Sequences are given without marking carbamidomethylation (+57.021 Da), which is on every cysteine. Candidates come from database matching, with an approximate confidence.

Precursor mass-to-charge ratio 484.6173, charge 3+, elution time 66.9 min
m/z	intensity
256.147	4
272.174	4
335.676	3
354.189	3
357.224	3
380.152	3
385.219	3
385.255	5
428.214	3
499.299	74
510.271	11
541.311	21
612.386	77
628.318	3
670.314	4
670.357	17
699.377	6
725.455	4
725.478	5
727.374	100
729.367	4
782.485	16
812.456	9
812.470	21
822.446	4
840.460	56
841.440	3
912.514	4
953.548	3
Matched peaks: 272.174 (y2); 335.676 (b6^2+); 357.224 (a3); 385.219 (b3); 385.255 (y3); 499.299 (y4); 541.311 (b5); 612.386 (y5); 670.357 (b6); 699.377 (a7); 725.478 (y6); 727.374 (b7); 782.485 (y7); 812.470 (a8); 822.446 (b8-H2O); 840.460 (b8); 953.548 (b9)
Proposed peptide: RVEVGEGLLNLPR (almost certain)
Modifications: none; Theoretical neutral mass: 1450.8256 Da; Mass error: +3.1 ppm; Matched intensity: 88%; Cleavages seen: 8 of 12; Measured neutral mass: 1450.830 Da; Order taken from the database: R1-E3, V4-G5, P12-R13

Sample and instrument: Enzyme used for proteolysis: trypsin. The mass spectrometer was timsTOF HT.